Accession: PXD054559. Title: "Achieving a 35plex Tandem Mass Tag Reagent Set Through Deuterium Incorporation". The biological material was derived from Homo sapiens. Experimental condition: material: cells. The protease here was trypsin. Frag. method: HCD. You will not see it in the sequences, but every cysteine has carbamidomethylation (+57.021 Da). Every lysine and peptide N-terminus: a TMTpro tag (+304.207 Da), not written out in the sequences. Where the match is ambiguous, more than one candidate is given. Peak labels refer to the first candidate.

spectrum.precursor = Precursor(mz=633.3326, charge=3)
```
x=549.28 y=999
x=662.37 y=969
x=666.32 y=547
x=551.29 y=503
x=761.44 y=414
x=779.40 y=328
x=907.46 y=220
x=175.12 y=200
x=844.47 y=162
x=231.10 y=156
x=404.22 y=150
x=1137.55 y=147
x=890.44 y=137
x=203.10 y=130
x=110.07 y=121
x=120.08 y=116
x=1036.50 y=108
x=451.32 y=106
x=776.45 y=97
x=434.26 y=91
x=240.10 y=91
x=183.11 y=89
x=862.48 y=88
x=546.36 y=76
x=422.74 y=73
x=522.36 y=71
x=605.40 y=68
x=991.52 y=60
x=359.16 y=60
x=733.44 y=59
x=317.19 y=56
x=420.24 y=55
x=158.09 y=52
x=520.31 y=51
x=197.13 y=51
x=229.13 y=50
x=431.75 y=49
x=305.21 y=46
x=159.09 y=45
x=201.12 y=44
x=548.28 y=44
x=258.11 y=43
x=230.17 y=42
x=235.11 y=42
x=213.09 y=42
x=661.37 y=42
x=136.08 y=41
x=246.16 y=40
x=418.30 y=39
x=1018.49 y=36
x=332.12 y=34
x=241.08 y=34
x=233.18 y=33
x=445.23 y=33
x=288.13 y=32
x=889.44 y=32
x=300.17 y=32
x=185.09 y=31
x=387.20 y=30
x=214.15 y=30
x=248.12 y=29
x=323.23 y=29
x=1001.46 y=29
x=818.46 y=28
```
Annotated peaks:
mz,ion
175.12,y1 +R
246.16,y2 +A
317.19,y3 +A
404.22,y4 +S
551.29,y5 +F
666.32,y6 +D
779.40,y7 +I
907.46,y8 +Q
1036.50,y9 +E
1137.55,y10 +T
434.26,b1 +E
549.28,b2 +D
662.37,b3 +I
761.44,b4 +V
862.48,b5 +T
991.52,b6 +E
158.09,y1-NH3
229.13,y2-NH3
300.17,y3-NH3
387.20,y4-NH3
890.44,y8-NH3
445.23,y8-H2O²⁺
1018.49,y9-H2O
844.47,b5-H2O
733.44,a4
183.11,VT-H2O internal
201.12,VT internal
203.10,TE-CO internal
213.09,TE-H2O internal
231.10,TE internal
235.11,FS internal
240.10,EQ-H2O internal
258.11,EQ internal
359.16,TEQ internal
120.08,immonium F
305.21,cleaved tag
Top candidate: EDIVTEQIDFSAAR [99%]
Mods: only the fixed ones
Chemical formula: C76[13C]7H133N19[15N]2O29
Calculated mass: 1896.9754 Da
Precursor error: +0.3 ppm
Bond coverage: 13 of 13
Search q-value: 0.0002
From protein: PALM2-AKAP2 fusion protein (PALM2AKAP2, Q9Y2D5)
Position in protein: 545-558
Species: Homo sapiens
Neutral mass: 1896.976 Da